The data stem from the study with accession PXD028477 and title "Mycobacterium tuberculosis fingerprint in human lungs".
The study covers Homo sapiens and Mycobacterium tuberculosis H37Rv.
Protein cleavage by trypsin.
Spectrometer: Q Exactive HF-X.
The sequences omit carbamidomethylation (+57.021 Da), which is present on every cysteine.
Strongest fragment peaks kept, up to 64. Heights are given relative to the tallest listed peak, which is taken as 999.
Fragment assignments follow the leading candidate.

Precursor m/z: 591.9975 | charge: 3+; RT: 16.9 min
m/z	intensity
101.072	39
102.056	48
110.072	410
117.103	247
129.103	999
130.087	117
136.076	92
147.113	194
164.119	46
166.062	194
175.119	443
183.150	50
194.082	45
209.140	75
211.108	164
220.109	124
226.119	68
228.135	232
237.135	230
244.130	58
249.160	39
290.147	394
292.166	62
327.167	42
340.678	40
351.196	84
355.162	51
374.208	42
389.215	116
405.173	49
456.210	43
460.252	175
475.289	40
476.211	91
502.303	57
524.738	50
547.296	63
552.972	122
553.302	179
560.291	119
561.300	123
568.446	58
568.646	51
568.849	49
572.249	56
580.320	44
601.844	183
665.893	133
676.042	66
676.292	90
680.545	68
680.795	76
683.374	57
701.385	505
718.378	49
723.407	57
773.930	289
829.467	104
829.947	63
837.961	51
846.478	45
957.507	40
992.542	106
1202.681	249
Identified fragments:
101.07,immonium Q
102.06,immonium E
129.10,y1-H2O
130.09,y1-NH3
136.08,immonium Y
147.11,y1
211.11,b2-NH3
228.14,b2
351.20,y6^2
355.16,int PEQ
374.21,int PIY
456.21,int PEQT
475.29,y4
502.30,int KPIY
601.84,y10^2
665.89,y11^2
683.37,y6-H2O
701.39,y6
723.41,y12^2
773.93,y13^2
837.96,y14^2
992.54,y8
1202.68,y10
Suggested sequence: VQTDKPIYKPEQTVK - near certain, 99%
Chemical formula: C80H132N20O25
Precursor error: +1.9 ppm
Matched intensity: 46%
From protein: Alpha-2-macroglobulin (A2M, Q7SIH1)
Measured neutral mass: 1772.971 Da
Residues the ladder does not order: P6-I7, Y8-K9, P10-E11, Q12-V14